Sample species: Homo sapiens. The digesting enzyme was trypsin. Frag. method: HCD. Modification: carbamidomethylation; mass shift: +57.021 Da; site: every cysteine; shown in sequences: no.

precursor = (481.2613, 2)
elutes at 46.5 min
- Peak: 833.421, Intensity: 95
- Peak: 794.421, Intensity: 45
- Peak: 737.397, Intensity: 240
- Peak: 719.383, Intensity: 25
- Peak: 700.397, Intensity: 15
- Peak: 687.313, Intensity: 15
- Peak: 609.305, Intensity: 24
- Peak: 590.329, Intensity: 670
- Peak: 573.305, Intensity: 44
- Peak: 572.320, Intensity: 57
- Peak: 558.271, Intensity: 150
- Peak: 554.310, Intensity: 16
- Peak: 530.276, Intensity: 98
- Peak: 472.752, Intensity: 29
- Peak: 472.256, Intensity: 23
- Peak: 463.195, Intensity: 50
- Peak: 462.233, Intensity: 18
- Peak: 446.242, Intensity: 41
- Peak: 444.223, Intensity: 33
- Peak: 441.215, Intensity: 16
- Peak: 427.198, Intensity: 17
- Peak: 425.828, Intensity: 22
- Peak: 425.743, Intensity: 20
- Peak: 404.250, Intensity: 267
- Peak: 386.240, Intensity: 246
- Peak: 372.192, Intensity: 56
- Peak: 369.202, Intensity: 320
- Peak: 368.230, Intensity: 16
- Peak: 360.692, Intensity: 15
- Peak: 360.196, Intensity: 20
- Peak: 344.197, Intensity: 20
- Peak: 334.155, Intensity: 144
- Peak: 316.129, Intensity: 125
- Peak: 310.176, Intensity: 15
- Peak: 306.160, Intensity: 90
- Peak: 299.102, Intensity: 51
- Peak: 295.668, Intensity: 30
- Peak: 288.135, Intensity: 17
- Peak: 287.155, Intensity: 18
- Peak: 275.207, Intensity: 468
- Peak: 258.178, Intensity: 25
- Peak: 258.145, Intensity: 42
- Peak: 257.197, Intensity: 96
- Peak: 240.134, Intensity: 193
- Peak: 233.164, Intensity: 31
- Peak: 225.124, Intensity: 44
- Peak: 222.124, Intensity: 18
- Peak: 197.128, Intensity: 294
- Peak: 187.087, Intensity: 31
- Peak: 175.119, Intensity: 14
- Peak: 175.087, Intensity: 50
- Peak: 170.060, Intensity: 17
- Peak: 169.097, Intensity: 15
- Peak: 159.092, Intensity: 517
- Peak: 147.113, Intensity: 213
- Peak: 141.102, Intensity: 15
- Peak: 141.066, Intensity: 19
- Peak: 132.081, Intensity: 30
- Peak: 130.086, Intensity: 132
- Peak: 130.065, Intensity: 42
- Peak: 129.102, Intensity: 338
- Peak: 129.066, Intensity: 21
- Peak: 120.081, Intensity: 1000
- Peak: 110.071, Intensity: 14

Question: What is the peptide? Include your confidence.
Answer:
- [Gln->pyro-Glu]-QLFWEKK (0.99)

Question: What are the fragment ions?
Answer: Imm-F 120.081 | y1-H2O+ 129.102 | y1-NH3+ 130.086 | y1+ 147.113 | Imm-W 159.092 | a2+ 197.128 | b2+ 225.124 | int. EK-H2O 240.134 | y2-H2O+ 257.197 | int. EK 258.145 | y2-NH3+ 258.178 | y2+ 275.207 | y4-NH3++ 287.155 | int. WE-CO 288.135 | y4++ 295.668 | int. FW-CO 306.160 | int. WE 316.129 | int. FW 334.155 | a3+ 344.197 | y5-H2O++ 360.196 | y5-NH3++ 360.692 | y5++ 369.202 | b3+ 372.192 | y3-H2O+ 386.240 | y3+ 404.250 | y6++ 425.743 | int. WEK 444.223 | int. FWE 463.195 | parent-H2O++ 472.256 | parent-NH3++ 472.752 | a4+ 530.276 | b4+ 558.271 | y4-H2O+ 572.320 | y4-NH3+ 573.305 | y4+ 590.329 | b5+ 687.313 | y5-H2O+ 719.383 | y5+ 737.397

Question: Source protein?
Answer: Methyl-CpG-binding domain protein 3 (MBD3, O95983), residues 136 to 142.